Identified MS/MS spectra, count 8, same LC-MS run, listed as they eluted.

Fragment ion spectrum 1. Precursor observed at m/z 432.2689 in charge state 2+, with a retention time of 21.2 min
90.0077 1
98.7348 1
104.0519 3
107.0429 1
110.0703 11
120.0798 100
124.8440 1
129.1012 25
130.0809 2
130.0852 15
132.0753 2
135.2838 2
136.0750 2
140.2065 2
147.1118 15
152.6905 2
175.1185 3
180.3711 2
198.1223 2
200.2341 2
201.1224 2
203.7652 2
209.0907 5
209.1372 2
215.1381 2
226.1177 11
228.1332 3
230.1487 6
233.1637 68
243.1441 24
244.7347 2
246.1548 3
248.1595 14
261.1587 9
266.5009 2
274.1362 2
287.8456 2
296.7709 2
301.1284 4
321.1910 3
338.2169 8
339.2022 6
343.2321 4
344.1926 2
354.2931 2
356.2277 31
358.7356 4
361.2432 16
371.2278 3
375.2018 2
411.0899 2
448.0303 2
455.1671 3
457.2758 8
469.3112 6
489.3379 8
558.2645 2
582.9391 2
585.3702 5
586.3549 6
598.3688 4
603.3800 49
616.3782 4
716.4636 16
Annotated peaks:
120.0798 imm F
233.1637 a2
603.3800 y5
356.2277 INK internal
129.1012 y1-H2O
243.1441 b4-H2O^2
361.2432 y3
716.4636 y6
147.1118 y1
130.0852 y1-NH3
248.1595 y2
261.1587 b2
457.2758 NKIT internal
489.3379 y4
469.3112 INKI internal
586.3549 y5-NH3
230.1487 y2-H2O
585.3702 y5-H2O
598.3688 b5-H2O
358.7356 y6^2
616.3782 b5
343.2321 y3-H2O
228.1332 IN internal
375.2018 b3
215.1381 IT internal
Leading candidate: FINKITK - 99%

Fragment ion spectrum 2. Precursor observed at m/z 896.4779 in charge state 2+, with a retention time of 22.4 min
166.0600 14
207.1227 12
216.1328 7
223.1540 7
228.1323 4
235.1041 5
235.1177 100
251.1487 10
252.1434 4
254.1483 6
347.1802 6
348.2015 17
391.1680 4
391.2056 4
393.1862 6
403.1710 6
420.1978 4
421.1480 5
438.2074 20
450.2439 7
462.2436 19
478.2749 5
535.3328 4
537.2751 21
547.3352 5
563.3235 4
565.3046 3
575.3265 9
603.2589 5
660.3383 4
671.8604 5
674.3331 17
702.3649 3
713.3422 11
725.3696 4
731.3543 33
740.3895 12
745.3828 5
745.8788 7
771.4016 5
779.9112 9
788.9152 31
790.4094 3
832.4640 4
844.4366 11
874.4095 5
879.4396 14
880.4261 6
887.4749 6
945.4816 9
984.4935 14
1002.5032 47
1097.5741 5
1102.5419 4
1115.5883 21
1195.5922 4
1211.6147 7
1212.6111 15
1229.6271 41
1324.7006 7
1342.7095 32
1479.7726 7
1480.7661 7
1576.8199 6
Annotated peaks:
1002.5032 b10
1229.6271 b12
1342.7095 b13
1115.5883 b11
1212.6111 b12-NH3
984.4935 b10-H2O
450.2439 y3
1211.6147 b12-H2O
1324.7006 b13-H2O
887.4749 prec-H2O^2
1097.5741 b11-H2O
671.8604 b13^2
874.4095 b9
563.3235 y4
660.3383 y5-NH3
702.3649 b7
Leading candidate: IEGTTSLDGKLNLKM[+15.9949]R - 90%

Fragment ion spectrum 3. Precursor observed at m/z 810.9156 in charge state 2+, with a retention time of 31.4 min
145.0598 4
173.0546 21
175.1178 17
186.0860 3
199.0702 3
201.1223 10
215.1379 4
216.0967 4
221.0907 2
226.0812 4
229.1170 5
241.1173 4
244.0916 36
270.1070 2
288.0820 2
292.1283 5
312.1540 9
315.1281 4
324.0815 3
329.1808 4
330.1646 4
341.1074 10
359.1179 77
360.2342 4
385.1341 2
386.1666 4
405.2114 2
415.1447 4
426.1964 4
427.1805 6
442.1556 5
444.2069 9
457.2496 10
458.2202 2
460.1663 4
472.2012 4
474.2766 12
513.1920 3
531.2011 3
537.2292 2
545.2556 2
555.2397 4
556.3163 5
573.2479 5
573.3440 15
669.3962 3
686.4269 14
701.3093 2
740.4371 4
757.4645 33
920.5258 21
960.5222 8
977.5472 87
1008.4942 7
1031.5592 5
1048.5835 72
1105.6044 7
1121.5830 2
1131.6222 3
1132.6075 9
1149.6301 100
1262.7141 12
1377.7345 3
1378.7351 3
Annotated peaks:
1149.6301 y11
977.5472 y9
359.1179 b4
1048.5835 y10
244.0916 b3
757.4645 y7
173.0546 b2
920.5258 y8
175.1178 y1
573.3440 y5
686.4269 y6
474.2766 y4
1262.7141 y12
341.1074 b4-H2O
457.2496 y4-NH3
201.1223 DI-CO internal
444.2069 a5
1132.6075 y11-NH3
312.1540 DIT-H2O internal
960.5222 y9-NH3
573.2479 b6
229.1170 DI internal
292.1283 AGY internal
556.3163 y5-NH3
1031.5592 y10-NH3
360.2342 y3
226.0812 b3-H2O
472.2012 b5
215.1379 IT internal
740.4371 y7-NH3
145.0598 a2
330.1646 DIT internal
216.0967 a3
555.2397 b6-H2O
1131.6222 y11-H2O
1378.7351 y13 iso1
669.3962 y6-NH3
1377.7345 y13
221.0907 GY internal
545.2556 a6
701.3093 b8
405.2114 GYAL internal
Leading candidate: DGADITAGYALVNGKR - 99%
Likely co-fragmented peptide: NAEAIIPDAFDSTKK (2+, m/z 810.41): b2 186.0860, b3 315.1281, b4 386.1666, y9 1008.4942, y10 1121.5830

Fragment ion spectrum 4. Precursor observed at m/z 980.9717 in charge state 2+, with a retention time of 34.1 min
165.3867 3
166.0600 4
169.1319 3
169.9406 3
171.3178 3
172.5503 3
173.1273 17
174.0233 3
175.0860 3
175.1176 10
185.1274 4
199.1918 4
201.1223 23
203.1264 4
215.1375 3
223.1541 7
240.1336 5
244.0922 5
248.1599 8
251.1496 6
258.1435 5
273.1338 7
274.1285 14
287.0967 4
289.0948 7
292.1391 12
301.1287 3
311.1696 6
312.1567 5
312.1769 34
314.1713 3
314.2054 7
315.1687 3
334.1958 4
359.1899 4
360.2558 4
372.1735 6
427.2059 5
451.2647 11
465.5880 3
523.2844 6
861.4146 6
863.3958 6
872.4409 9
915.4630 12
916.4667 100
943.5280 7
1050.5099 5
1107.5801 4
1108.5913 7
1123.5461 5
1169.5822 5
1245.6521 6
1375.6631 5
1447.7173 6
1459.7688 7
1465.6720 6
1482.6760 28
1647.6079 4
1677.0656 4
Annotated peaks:
312.1769 y2
1482.6760 y12
201.1223 a2
175.1176 y1
314.2054 a3
861.4146 y7
427.2059 y3
1123.5461 y9
Leading candidate: VEIHPMMYVALSYDHR - 90%

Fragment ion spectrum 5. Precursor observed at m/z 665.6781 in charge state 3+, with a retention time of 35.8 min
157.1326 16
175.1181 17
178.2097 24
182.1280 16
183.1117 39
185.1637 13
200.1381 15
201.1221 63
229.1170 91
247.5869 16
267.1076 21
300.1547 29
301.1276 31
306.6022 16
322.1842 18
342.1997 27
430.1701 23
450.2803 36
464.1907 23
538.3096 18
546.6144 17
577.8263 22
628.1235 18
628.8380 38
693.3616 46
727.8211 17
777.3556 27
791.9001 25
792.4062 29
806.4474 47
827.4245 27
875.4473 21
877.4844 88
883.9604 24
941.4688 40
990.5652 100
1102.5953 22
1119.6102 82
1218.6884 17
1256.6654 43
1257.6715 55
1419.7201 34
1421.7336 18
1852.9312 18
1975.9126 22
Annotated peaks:
990.5652 y8
229.1170 b2
877.4844 y7
1119.6102 y9
201.1221 a2
1257.6715 y10 iso1
806.4474 y6
693.3616 y5
1256.6654 y10
941.4688 y15^2
628.8380 y10^2
450.2803 y3
1419.7201 y11
301.1276 YH internal
792.4062 y12^2 iso1
300.1547 DLA internal
827.4245 y13^2
342.1997 b3
791.9001 y12^2
883.9604 y14^2
464.1907 YYH internal
430.1701 YHE internal
267.1076 HE internal
875.4473 y14-NH3^2
Leading candidate: LDLAYYHELALNEFRK - 99%

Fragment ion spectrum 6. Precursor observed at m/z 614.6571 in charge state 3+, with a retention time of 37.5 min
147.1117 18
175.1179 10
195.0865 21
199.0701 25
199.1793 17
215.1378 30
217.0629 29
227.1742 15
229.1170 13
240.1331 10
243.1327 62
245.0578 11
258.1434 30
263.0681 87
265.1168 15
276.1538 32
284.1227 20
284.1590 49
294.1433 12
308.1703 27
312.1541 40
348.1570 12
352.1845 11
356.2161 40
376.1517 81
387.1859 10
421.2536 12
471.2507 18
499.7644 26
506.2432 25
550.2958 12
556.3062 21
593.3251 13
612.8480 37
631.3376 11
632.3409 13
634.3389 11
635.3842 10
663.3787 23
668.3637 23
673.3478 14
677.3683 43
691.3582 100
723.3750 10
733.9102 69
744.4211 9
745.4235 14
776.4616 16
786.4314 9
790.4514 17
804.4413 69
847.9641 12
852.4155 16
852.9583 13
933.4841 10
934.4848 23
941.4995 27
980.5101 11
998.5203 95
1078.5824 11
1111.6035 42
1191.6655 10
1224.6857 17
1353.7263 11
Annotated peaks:
691.3582 y6
998.5203 y9
263.0681 b2
376.1517 b3
733.9102 y13^2
804.4413 y7
243.1327 LE internal
677.3683 y12^2
1111.6035 y10
356.2161 ILE internal
312.1541 b3-CH4SO
612.8480 y11^2
276.1538 y2
215.1378 LE-CO internal
258.1434 y2-H2O
308.1703 LGH internal
941.4995 y8
499.7644 y9^2
506.2432 y4
199.0701 b2-CH4SO
668.3637 y12-H2O^2
195.0865 GH internal
556.3062 y10^2
147.1117 y1
471.2507 y8^2
1224.6857 y11
790.4514 y14^2
199.1793 IL-CO internal
227.1742 IL internal
673.3478 y6-H2O
593.3251 prec-CH4SO^3
229.1170 DI internal
348.1570 a3
847.9641 y15^2
421.2536 LLGH internal
245.0578 b2-H2O
634.3389 y5
1353.7263 y12
980.5101 y9-H2O
387.1859 y3-H2O
786.4314 y7-H2O
Leading candidate: M[+15.9949]DILELLGHIGKTEEK - 99%

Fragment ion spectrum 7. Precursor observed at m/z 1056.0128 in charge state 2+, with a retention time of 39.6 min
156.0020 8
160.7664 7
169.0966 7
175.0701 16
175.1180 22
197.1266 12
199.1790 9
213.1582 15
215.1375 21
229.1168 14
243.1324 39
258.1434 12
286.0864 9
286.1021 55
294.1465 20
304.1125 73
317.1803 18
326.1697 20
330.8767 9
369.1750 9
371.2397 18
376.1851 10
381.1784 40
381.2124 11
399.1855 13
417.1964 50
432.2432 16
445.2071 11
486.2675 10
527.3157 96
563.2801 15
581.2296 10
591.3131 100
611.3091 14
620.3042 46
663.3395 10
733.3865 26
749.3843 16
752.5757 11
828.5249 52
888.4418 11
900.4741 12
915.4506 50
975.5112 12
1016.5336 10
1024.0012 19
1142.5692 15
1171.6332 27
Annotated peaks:
591.3131 y5
527.3157 y5-CH4SO
304.1125 b3
286.1021 b3-H2O
417.1964 b4
381.1784 y3
294.1465 y2
317.1803 y3-CH4SO
749.3843 y7
175.0701 b2
1142.5692 y11-CH4SO
399.1855 b4-H2O
900.4741 y9-CH4SO
445.2071 PLSM[+15.9949] internal
376.1851 VEF internal
Leading candidate: SSELVEFLQNNTSAPLSM[+15.9949]K - 90%

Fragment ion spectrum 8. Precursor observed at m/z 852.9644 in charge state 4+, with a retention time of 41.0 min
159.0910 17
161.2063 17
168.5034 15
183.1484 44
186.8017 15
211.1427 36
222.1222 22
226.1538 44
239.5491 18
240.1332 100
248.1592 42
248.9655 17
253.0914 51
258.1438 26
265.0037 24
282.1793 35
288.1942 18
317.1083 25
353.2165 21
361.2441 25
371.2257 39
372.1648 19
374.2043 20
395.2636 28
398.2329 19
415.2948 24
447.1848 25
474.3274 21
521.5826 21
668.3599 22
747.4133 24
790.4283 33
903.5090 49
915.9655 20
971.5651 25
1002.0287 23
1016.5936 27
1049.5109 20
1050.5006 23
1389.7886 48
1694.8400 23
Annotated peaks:
240.1332 b2-H2O
253.0914 HD internal
903.5090 y8
1389.7886 y12
226.1538 PK internal
183.1484 PL-CO internal
248.1592 y2
371.2257 b3
211.1427 PL internal
282.1793 PLA internal
790.4283 y7
395.2636 PLAI internal
1016.5936 y9
258.1438 b2
317.1083 SND internal
361.2441 y3
1002.0287 b18-NH3^2
353.2165 b3-H2O
474.3274 y4
374.2043 PLY internal
1049.5109 b9
Leading candidate: EKIQAFM[+15.9949]ANPKPLAIVHDPLYIISNDLLTK - 90%

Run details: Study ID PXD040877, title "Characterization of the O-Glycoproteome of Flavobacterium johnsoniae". Derived from Flavobacterium johnsoniae UW101. Recorded for this sample: strain: UW101; material: soluble fraction; extract: SDS-PAGE gel bands, trypsin digest. The protease used was trypsin. Measured on Orbitrap Fusion Lumos.